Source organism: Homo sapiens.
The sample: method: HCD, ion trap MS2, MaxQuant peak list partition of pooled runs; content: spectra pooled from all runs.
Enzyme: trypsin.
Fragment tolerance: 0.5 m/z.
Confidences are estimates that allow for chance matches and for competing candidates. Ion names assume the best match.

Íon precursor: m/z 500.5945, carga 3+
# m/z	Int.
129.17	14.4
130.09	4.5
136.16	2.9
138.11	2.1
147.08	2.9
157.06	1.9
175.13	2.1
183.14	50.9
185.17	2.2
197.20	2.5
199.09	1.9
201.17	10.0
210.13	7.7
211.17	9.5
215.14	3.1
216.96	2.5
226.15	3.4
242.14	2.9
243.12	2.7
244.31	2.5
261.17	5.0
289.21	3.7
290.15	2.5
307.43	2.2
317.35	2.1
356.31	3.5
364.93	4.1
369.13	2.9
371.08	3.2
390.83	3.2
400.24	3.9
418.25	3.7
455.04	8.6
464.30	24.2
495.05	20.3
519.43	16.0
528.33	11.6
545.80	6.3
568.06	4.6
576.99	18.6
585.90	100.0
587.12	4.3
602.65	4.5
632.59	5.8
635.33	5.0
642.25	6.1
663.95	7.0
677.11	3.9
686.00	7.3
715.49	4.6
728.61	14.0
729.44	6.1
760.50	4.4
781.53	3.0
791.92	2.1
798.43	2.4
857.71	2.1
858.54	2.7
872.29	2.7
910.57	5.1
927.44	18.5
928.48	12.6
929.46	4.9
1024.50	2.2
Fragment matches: 129.17 -> y1-H2O; 147.08 -> y1; 686.00 -> y12 2+
Putative IDs:
1) EKEVKDQAQPAEK 60%
2) SPVNGTPSSQLSTPK 10%
3) another sequence or form 30%
More than one peptide fits the precursor and some of the fragments.
Precursor neutral mass: 1498.762 Da